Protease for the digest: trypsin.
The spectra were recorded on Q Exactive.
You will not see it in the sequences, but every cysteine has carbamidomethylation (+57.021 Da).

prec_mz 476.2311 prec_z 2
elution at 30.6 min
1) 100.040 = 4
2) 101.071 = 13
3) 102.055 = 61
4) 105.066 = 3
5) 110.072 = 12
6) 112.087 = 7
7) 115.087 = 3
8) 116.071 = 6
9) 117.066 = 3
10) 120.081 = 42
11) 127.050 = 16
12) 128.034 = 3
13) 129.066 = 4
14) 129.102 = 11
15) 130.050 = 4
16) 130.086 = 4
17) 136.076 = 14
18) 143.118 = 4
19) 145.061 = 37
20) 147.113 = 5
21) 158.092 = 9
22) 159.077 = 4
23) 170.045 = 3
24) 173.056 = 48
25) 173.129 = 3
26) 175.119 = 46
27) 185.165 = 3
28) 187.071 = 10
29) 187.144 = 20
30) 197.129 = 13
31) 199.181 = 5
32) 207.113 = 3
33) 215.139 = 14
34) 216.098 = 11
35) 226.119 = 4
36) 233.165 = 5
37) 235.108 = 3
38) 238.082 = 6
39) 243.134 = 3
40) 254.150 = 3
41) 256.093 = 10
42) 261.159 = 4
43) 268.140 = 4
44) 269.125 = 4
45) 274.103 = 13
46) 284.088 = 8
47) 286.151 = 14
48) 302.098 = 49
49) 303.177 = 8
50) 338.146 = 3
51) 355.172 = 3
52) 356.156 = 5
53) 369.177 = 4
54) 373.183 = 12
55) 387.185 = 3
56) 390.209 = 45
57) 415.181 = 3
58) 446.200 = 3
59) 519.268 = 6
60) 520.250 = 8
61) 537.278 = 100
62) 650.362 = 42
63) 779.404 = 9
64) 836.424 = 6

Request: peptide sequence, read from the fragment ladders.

The precursor appears at m/z 476.2311 with charge 2+; its neutral mass is 950.448 Da.

Here is the y series, read from the C-terminus and starting from water plus a proton (19.018):
y1 175.119: +156.101 = R
y2 303.177: +128.058 = Q
y3 390.209: +87.032 = S
y4 537.278: +147.069 = F
y5 650.362: +113.084 = L/I
y6 779.404: +129.042 = E
y7 836.424: +57.020 = G
From the end of the y ladder to the whole peptide (MH+): 115.03 = a gap consistent with D

From the N-terminus, the b series, with one proton (1.007) as its origin:
b2 173.056: +172.049 = a gap that could be D + G
b3 302.098: +129.042 = E
b4 415.181: +113.083 = L/I

That gives <115.03>GELFSQR; these steps do not settle the rest. Mass does not tell L from I, so L stands for either.

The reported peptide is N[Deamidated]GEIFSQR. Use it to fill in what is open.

115.03 Da is N[Deamidated], whose residues add up to 115.027.
The peptide's calculated mass is 950.446 Da.

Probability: 99%
Marked peaks:
* 537.278 = y4
* 102.055 = immonium E
* 302.098 = b3
* 173.056 = b2
* 175.119 = y1
* 390.209 = y3
* 120.081 = immonium F
* 650.362 = y5
* 145.061 = a2
* 286.151 = y2-NH3
* 215.139 = int(EI-CO)
* 274.103 = a3
* 101.071 = immonium Q
* 373.183 = y3-NH3
* 216.098 = int(SQ)
* 187.071 = int(GE)
* 158.092 = y1-NH3
* 779.404 = y6
* 284.088 = b3-H2O
* 303.177 = y2
* 520.250 = y4-NH3
* 112.087 = immonium R-NH3
* 836.424 = y7
* 519.268 = y4-H2O
* 233.165 = int(IF-CO)
* 159.077 = int(GE-CO)
* 261.159 = int(IF)
* 207.113 = int(FS-CO)
* 387.185 = a4
* 243.134 = int(EI)
* 415.181 = b4
* 235.108 = int(FS)